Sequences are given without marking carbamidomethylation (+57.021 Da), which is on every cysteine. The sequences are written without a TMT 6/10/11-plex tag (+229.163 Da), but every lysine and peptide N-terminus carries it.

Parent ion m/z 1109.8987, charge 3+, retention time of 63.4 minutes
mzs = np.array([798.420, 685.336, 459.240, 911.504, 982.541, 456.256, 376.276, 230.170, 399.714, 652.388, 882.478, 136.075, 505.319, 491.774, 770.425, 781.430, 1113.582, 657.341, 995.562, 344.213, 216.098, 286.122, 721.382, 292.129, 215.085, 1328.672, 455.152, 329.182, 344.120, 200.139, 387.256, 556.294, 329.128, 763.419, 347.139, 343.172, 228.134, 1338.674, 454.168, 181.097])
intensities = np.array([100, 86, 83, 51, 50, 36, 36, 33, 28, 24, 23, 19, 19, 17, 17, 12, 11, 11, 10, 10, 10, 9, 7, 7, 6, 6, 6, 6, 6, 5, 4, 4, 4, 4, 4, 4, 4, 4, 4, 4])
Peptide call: NDPEILAMTNLVSAYQNNDITEFEK (99%)
Modified residues: only the fixed ones
Formula: C140[13C]8H233N33[15N]2O49S
Theoretical neutral mass: 3326.6746 Da
Annotation:
- 798.420: b5+
- 685.336: b4+
- 459.240: b2+
- 911.504: b6+
- 982.541: b7+
- 376.276: y1+
- 230.170: whole tag
- 652.388: y3+
- 882.478: y5+
- 136.075: imm Y
- 505.319: y2+
- 770.425: a5+
- 781.430: y4+
- 1113.582: b8+
- 657.341: a4+
- 995.562: y6+
- 344.213: b1+
- 216.098: internal TN
- 292.129: internal YQ
- 1328.672: b10+
- 329.182: internal TNL
- 344.120: internal NND
- 200.139: internal NL-CO
- 556.294: b3+
- 329.128: internal MTN-H2O
- 763.419: y4-H2O+
- 347.139: internal MTN
- 228.134: internal NL
- 1338.674: y9+

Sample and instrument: The sample analysed here came from Rattus norvegicus. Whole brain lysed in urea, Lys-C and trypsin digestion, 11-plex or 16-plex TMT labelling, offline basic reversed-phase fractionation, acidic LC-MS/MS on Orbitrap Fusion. Conditions of this sample: material: whole brain. Proteolytic enzyme: trypsin. Fragmentation was carried out by HCD, with Orbitrap Fusion as the instrument.